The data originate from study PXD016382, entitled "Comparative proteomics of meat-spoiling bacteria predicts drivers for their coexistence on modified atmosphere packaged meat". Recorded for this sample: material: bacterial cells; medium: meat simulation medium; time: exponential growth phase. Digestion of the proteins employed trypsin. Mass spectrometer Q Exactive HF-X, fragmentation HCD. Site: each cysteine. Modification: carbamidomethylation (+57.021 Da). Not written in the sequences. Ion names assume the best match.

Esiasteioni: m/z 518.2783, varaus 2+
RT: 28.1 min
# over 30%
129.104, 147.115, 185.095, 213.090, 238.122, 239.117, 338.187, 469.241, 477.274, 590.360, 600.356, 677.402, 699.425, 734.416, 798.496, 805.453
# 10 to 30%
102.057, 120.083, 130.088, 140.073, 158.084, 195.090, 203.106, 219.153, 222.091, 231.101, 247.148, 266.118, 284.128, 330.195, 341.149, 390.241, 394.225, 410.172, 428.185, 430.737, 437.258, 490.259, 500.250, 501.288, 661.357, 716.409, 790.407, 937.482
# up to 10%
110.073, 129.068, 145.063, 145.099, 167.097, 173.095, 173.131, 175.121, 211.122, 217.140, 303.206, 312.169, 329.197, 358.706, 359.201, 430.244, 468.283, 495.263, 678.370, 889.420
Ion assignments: 147.115 = y1, 303.206 = y3, 390.241 = y4, 477.274 = y5, 590.360 = y6, 734.416 = y8, 805.453 = y9, 231.101 = b2, 129.104 = y1-H2O, 130.088 = y1-NH3, 330.195 = y7-H2O(2+), 716.409 = y8-H2O, 358.706 = y8-H2O(2+), 359.201 = y8-NH3(2+), 394.225 = y9-H2O(2+), 213.090 = b2-H2O, 284.128 = b3-H2O, 341.149 = b4-H2O, 428.185 = b5-H2O, 102.057 = a1, 203.106 = a2
Proposed peptide: ETAGSISSGVK - 0.99
Elemental formula: C42H74N12O18
Calculated mass: 1034.5244 Da
Error: +17.0 ppm
Share of listed intensity explained: 40%
Bond coverage: 7 of 10
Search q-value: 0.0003
Measured neutral mass: 1034.542 Da